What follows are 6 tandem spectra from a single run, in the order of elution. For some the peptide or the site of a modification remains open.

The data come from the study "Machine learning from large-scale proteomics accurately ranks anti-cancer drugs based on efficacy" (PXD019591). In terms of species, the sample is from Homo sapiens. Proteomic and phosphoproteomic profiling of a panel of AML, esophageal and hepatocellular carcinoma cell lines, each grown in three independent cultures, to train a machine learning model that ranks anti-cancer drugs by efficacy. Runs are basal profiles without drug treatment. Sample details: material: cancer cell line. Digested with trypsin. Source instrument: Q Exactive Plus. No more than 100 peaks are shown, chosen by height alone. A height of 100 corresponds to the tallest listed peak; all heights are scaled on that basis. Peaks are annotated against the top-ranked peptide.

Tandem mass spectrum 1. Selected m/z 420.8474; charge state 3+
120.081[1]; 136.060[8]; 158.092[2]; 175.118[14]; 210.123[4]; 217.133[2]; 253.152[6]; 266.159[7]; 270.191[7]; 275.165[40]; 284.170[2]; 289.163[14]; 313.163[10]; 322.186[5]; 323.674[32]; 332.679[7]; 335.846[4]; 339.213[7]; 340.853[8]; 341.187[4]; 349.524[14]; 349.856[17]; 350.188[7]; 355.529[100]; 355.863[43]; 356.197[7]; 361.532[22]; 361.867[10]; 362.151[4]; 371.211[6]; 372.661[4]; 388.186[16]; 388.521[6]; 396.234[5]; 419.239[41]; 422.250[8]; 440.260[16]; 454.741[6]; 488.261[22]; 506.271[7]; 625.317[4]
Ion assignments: 175.118 [y1]; 322.186 [y2]; 419.239 [y3]; 210.123 [y3^2]; 362.151 [y5^2]; 270.191 [b2]; 158.092 [y1-NH3]; 488.261 [y4-H3PO4]; 625.317 [y5-H3PO4]; 313.163 [y5-H3PO4^2]; 339.213 [b3-H3PO4]; 440.260 [b4-H3PO4]; 289.163 [b5-H3PO4^2]; 372.661 [b6-H3PO4^2]; 388.186 [parent-H3PO4^3]; 120.081 [immonium F]; 388.521 [parent-H3PO4^3 13C]
Assignment: RLS[Phospho]THS[Phospho]PFR
Estimated probability: 85%
Also possible: RLST[Phospho]HS[Phospho]PFR 15%
Same sequence; the site is what is uncertain.
Modifications: phosphorylation on S3 and phosphorylation on S6
Theoretical neutral mass: 1259.5213 Da
Intensity explained: 32%
Organism: Homo sapiens
Neutral mass: 1259.520 Da

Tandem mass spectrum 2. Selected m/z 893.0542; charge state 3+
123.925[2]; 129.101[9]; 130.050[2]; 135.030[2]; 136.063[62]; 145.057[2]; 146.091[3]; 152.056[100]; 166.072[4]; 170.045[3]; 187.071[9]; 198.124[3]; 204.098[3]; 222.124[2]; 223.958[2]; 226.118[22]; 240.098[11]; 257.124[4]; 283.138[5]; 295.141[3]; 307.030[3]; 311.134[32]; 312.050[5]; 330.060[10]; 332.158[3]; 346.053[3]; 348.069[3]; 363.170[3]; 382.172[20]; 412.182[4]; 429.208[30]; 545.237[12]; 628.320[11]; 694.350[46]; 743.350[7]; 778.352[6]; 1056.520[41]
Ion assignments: 204.098 [y2]; 332.158 [y3]; 429.208 [y4]; 694.350 [y7]; 1056.520 [y10]; 743.350 [y14^2]; 257.124 [b2]; 130.050 [y1-NH3]; 187.071 [y2-NH3]; 412.182 [y4-NH3]; 240.098 [b2-NH3]; 311.134 [b3-NH3]; 382.172 [b4-NH3]; 545.237 [b5-NH3]; 778.352 [b7-H2O]; 198.124 [int PQ-CO]; 226.118 [int PQ]; 283.138 [int PQG]; 628.320 [int PQHPPA]
Assignment: QQAAYYAQTS[Phospho]PQGM[Oxidation]PQHPPAPQGQ
Estimated probability: 75%
Also possible: QQAAYYAQT[Phospho]SPQGM[Oxidation]PQHPPAPQGQ 15%
Same sequence; the site is what is uncertain.
Organism: Homo sapiens
Neutral mass: 2676.141 Da

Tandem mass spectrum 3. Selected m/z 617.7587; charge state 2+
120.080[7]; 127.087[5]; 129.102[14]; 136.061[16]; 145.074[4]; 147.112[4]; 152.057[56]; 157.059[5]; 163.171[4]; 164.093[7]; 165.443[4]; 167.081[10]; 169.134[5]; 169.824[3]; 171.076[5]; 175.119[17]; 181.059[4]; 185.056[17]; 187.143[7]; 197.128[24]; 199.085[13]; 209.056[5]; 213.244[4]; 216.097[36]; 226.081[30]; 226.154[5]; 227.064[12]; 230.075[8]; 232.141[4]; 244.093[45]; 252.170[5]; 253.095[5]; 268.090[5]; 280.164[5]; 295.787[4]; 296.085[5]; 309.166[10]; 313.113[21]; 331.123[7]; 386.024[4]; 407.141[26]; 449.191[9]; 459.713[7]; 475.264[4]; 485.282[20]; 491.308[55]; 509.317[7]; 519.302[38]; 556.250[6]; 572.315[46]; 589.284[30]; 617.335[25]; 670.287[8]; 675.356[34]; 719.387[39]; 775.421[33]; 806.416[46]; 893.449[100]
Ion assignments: 175.119 [y1]; 232.141 [y2]; 670.287 [y6]; 244.093 [b2]; 331.123 [b3]; 485.282 [y5-H3PO4]; 572.315 [y6-H3PO4]; 719.387 [y7-H3PO4]; 806.416 [y8-H3PO4]; 893.449 [y9-H3PO4]; 226.081 [b2-H2O]; 227.064 [b2-NH3]; 313.113 [b3-H2O]; 216.097 [a2]; 120.080 [immonium F]
Assignment: NESSFSAS[Phospho]LGR
Estimated probability: 85%
Also possible: NESSFS[Phospho]ASLGR 15%
Same sequence; the site is what is uncertain.
Modifications: phosphorylation on S8
Theoretical neutral mass: 1233.5027 Da
Intensity explained: 45%
Organism: Homo sapiens
Neutral mass: 1233.503 Da

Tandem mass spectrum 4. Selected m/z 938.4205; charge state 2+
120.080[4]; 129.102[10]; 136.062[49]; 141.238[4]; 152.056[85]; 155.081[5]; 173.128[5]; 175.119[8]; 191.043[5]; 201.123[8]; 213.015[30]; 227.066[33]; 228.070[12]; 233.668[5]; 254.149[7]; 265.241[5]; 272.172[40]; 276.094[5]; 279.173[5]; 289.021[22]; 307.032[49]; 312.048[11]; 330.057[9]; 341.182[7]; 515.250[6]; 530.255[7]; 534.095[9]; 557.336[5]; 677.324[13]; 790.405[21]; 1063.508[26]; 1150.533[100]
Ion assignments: 175.119 [y1]; 272.172 [y2]; 530.255 [y4]; 677.324 [y5]; 790.405 [y6]; 1063.508 [y9]; 1150.533 [y10]; 201.123 [b2]; 254.149 [b3-H2O]; 341.182 [b4-H3PO4]; 515.250 [b6-H3PO4]; 173.128 [a2]; 120.080 [immonium F]
Assignment: LSAS[Phospho]SSISSADLFEEPR
Estimated probability: 35%
Also possible: LSASSS[Phospho]ISSADLFEEPR 30%; LSASS[Phospho]SISSADLFEEPR 25%
Same sequence; the site is what is uncertain.
Organism: Homo sapiens
Neutral mass: 1874.826 Da

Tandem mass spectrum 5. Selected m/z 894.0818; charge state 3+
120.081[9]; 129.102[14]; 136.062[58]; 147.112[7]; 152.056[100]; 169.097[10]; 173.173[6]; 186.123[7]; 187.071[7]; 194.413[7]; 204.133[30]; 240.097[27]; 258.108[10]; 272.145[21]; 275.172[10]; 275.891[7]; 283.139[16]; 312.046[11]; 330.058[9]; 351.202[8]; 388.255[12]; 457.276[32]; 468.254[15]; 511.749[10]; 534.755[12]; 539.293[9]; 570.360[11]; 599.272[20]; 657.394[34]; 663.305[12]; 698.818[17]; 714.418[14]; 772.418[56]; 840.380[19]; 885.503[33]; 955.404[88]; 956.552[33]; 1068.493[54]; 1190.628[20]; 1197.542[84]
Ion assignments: 147.112 [y1]; 204.133 [y2]; 275.172 [y3]; 388.255 [y4]; 468.254 [b4]; 539.293 [b5]; 840.380 [b8]; 955.404 [b9]; 1068.493 [b10]; 534.755 [b10^2]; 1197.542 [b11]; 599.272 [b11^2]; 663.305 [b12^2]; 698.818 [b13^2]; 129.102 [y1-H2O]; 186.123 [y2-H2O]; 457.276 [y5-H3PO4]; 570.360 [y6-H3PO4]; 657.394 [y7-H3PO4]; 772.418 [y8-H3PO4]; 885.503 [y9-H3PO4]; 956.552 [y10-H3PO4]; 187.071 [int GE]; 240.097 [int EQ-H2O]; 258.108 [int EQ]
Assignment: DRPVAGEDDLEQATEALDSIS[Phospho]LAGK
Estimated probability: 95%
Modifications: phosphorylation on S21
Theoretical neutral mass: 2679.2277 Da
Intensity explained: 68%
Organism: Homo sapiens
Neutral mass: 2679.224 Da

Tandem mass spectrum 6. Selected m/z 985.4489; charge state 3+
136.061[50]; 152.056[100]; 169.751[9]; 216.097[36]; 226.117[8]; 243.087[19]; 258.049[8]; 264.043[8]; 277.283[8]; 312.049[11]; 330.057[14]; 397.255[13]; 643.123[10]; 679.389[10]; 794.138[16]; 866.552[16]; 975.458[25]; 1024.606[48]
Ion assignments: 397.255 [y3]; 866.552 [y8]; 1024.606 [y10]; 216.097 [b2]
Assignment: SQAS[Phospho]MVINSDTDDEEEVSAALTLAHLK
Estimated probability: 25%
Also possible: SQASMVINS[Phospho]DTDDEEEVSAALTLAHLK 20%; SQASMVINSDT[Phospho]DDEEEVSAALTLAHLK 10%
Same sequence; the site is what is uncertain.
Neutral mass: 2953.325 Da